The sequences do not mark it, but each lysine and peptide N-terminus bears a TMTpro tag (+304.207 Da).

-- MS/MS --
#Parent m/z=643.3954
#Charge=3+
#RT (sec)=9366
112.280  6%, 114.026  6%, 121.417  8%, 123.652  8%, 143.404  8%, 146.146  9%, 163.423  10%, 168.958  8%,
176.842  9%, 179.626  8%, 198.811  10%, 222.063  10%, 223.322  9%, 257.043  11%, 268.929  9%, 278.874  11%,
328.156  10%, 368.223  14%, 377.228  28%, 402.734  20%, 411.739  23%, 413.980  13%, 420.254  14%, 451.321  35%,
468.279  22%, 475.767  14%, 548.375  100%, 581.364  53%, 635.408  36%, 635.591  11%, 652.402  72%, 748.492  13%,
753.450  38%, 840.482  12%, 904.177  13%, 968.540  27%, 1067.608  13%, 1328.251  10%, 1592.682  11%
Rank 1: YLATSQVLLSPK, probability 99%
Chemical formula: C77[13C]14H152N16[15N]4O24; Precursor mass error: +0.2 ppm; Share of listed intensity explained: 57%; Backbone bonds with an ion: 11 of 11; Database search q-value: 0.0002; Protein's organism: Mus musculus; Neutral mass: 1927.164 Da; Order not shown by the fragments: none
Fragment annotation:
451.321: y1
468.279: b1
548.375: y2
581.364: b2
635.408: y3
652.402: b3
748.492: y4
753.450: b4
840.482: b5
968.540: b6
1067.608: b7

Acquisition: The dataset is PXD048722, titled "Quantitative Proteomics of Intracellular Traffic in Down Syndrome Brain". Species: Mus musculus. The sample: strain: Ts65Dn x B6C3F1 offspring; material: cerebral cortex synaptic fraction; extract: Triton-insoluble synaptic fraction. Enzymatic digestion was performed using trypsin. Analysis was carried out on Orbitrap Fusion.